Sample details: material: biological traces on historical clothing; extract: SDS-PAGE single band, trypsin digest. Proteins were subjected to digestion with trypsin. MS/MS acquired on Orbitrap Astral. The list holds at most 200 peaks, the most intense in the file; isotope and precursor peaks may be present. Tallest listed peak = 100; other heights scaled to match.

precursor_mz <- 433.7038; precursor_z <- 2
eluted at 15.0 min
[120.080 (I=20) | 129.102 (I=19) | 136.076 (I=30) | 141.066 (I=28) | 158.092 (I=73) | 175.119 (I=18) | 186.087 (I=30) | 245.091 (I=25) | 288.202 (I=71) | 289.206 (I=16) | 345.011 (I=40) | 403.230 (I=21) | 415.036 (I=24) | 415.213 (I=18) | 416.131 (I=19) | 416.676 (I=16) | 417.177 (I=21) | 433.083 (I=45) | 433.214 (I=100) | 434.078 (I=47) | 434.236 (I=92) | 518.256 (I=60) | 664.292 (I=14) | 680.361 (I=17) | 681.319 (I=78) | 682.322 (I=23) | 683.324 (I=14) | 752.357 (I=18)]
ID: NAYDDLR
Estimated probability: 0.99
Alternative assignments: -
Modifications: none | Molecular formula: C36H55N11O14 | Calculated monoisotopic mass: 865.3930 Da | Bonds covered: 6 of 6 | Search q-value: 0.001 | Residues the ladder does not order: none
Fragment ions: 175.119 (y1), 288.202 (y2), 403.230 (y3), 518.256 (y4), 681.319 (y5), 752.357 (y6), 186.087 (b2), 664.292 (y5-NH3), 158.092 (a2), 136.076 (immonium Y), 289.206 (y2 iso1), 682.322 (y5 iso1), 683.324 (y5 iso2)